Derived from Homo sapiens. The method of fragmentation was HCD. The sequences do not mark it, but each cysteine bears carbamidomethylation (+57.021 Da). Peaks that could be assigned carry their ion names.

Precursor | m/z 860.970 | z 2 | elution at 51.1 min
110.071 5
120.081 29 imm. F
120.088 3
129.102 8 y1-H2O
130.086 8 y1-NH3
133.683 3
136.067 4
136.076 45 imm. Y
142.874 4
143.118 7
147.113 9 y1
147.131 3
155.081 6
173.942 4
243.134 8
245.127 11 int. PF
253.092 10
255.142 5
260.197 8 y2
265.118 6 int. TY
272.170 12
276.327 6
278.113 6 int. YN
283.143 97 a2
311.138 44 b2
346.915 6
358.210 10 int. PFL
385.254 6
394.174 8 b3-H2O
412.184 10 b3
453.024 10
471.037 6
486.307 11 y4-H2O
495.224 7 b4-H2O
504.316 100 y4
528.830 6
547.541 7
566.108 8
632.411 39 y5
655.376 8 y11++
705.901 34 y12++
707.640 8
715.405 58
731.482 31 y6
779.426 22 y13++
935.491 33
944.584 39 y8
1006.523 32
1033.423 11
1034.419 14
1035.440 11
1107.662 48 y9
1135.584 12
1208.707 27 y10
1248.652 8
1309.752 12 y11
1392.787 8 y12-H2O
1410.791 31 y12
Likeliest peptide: YFTTTYNVVKPFLK - 99%
Molecular formula: C85H125N17O21; Neutral mass: 1719.925 Da